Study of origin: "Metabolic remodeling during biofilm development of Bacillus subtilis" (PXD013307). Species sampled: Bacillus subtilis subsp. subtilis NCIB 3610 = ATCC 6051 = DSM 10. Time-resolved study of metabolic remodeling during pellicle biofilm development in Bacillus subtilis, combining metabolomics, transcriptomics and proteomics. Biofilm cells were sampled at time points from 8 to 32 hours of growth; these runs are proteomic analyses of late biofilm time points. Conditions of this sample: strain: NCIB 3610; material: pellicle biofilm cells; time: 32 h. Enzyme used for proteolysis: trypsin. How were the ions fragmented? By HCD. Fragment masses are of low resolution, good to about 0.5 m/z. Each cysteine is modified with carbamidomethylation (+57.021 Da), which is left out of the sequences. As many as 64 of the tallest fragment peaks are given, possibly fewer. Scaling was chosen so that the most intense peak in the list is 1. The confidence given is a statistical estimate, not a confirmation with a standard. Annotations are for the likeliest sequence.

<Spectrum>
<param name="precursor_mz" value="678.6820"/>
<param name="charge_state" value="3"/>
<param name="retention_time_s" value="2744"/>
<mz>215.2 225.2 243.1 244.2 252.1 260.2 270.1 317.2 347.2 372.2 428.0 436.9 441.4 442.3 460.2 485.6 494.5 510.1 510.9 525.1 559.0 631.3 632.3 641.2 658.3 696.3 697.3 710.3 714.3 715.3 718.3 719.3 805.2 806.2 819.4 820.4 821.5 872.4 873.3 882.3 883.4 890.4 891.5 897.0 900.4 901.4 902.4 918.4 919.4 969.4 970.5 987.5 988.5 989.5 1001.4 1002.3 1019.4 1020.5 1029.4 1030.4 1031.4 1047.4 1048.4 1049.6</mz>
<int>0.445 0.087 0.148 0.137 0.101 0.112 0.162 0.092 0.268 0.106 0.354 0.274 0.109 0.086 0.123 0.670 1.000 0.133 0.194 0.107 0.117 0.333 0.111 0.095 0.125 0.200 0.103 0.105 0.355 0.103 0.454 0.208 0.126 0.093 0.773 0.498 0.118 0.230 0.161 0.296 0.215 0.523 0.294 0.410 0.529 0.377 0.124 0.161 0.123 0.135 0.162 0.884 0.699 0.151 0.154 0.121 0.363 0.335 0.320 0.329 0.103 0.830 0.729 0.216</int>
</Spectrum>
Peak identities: {"215.2": "a2", "243.1": "b2", "260.2": "y2", "347.2": "y3", "460.2": "y4", "494.5": "y10^2", "631.3": "y6", "632.3": "y6 M+1", "696.3": "b6-18", "697.3": "b6-18 M+1", "714.3": "b6", "715.3": "b6 M+1", "718.3": "y7", "719.3": "y7 M+1", "819.4": "y8", "820.4": "y8 M+1", "882.3": "b7-18", "890.4": "y9", "891.5": "y9 M+1", "900.4": "b7", "901.4": "b7 M+1", "970.5": "y10-17", "987.5": "y10", "988.5": "y10 M+1", "1029.4": "b8-18", "1030.4": "b8-17", "1031.4": "b8-17 M+1", "1047.4": "b8"}
Hits:
1) ELAERDWFPATSGNLSIK (0.99)
Modifications: none
Chemical formula: C91H140N24O29
Cleavages seen: 11 of 17
Protein match: Methylthioribulose-1-phosphate dehydratase (mtnB, O31668)
Species: Bacillus subtilis
Measured neutral mass: 2033.024 Da
Stretches of unproven order: E1-L2, A3-D6, G13-N14, I17-K18